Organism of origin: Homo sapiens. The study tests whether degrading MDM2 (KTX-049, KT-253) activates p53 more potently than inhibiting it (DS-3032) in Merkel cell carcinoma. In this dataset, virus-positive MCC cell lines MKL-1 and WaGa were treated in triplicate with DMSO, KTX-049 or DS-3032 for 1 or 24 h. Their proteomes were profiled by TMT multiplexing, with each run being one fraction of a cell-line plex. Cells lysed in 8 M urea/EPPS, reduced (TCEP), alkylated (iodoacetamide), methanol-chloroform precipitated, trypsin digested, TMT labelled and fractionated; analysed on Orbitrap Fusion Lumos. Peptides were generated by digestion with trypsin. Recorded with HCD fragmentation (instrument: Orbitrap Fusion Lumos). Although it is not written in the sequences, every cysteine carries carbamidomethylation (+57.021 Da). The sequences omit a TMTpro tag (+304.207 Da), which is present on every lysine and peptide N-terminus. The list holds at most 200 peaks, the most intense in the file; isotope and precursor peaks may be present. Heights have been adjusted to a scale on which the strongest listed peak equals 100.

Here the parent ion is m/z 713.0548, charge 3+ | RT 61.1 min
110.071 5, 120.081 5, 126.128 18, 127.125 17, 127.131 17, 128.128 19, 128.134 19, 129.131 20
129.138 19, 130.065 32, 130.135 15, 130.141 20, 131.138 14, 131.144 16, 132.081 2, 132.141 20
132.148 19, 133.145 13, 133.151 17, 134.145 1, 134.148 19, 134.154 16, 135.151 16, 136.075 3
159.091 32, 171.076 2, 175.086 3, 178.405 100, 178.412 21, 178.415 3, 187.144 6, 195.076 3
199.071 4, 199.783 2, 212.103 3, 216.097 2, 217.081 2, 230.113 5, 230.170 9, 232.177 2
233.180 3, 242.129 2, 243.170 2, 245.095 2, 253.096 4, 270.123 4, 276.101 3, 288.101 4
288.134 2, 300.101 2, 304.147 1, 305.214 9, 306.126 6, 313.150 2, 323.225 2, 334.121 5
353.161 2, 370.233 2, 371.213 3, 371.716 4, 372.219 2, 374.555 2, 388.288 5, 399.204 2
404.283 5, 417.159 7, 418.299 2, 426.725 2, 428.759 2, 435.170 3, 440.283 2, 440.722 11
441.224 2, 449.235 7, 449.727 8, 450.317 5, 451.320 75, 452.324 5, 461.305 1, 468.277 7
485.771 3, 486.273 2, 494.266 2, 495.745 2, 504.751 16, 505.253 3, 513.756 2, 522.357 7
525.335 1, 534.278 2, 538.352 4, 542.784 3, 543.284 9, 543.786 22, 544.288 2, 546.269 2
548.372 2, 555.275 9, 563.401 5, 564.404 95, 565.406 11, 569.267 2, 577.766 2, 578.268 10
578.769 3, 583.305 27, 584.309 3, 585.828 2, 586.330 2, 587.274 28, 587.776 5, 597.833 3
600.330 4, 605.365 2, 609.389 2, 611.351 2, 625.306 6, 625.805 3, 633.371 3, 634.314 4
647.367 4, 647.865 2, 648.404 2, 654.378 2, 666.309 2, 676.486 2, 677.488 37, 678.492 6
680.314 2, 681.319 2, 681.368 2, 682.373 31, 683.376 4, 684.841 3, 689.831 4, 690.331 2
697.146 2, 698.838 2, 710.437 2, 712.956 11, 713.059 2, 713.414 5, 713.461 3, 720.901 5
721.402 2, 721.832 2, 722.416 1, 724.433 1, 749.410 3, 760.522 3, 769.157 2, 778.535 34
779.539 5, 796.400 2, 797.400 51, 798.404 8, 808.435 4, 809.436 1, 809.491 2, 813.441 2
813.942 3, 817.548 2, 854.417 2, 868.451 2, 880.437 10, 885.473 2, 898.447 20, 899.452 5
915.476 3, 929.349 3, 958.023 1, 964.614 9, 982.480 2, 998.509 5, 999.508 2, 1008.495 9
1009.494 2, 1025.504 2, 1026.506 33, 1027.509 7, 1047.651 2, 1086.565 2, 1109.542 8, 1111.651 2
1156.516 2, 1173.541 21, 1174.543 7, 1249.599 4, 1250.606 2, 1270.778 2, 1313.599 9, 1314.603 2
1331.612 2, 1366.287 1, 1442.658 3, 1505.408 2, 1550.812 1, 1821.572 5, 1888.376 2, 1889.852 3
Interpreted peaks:
mz,ion
451.320,y1 +K
564.404,y2 +L
677.488,y3 +I
778.535,y4 +T
964.614,y5 +W
1111.651,y6 +M[+15.9949]
468.277,b1 +Y
583.305,b2 +D
682.373,b3 +V
797.400,b4 +D
898.447,b5 +T
1026.506,b6 +Q
1173.541,b7 +M[+15.9949]
760.522,y4-H2O
1047.651,y6-CH4SO
611.351,y7-H2O^2
880.437,b5-H2O
1008.495,b6-H2O
1109.542,b7-CH4SO
1156.516,b7-NH3
1442.658,b9-H2O
440.283,a1
654.378,a3
998.509,a6
713.059,p^3
199.071,int(DT-H2O)
212.103,int(TQ-H2O)
217.081,int(DT)
230.113,int(TQ)
270.123,int(WT-H2O)
276.101,int(QM[+15.9949])
288.134,int(WT)
306.126,int(M[+15.9949]W-CO)
334.121,int(M[+15.9949]W)
417.159,int(M[+15.9949]WT-H2O)
435.170,int(M[+15.9949]WT)
136.075,immonium Y
159.091,immonium W
305.214,cleaved tag
126.128,reporter ion
127.125,reporter ion
127.131,reporter ion
128.128,reporter ion
128.134,reporter ion
129.131,reporter ion
129.138,reporter ion
130.135,reporter ion
130.141,reporter ion
131.138,reporter ion
131.144,reporter ion
132.141,reporter ion
132.148,reporter ion
133.145,reporter ion
133.151,reporter ion
134.145,reporter ion
134.148,reporter ion
134.154,reporter ion
135.151,reporter ion
452.324,y1 iso1
565.406,y2 iso1
584.309,b2 iso1
678.492,y3 iso1
683.376,b3 iso1
779.539,y4 iso1
798.404,b4 iso1
899.452,b5 iso1
999.508,a6 iso1
1009.494,b6-H2O iso1
1027.509,b6 iso1
1174.543,b7 iso1
Rank 1: YDVDTQM[+15.9949]WTILK (confident, 99%)
Calculated monoisotopic mass: 2136.1422 Da; Precursor mass error: +0.2 ppm; Intensity explained: 62%; Bonds covered: 11 of 11; Source protein: Attractin (ATRN, O75882); Location: 537-548; Species: Homo sapiens; Measured neutral mass: 2136.143 Da; Stretches of unproven order: none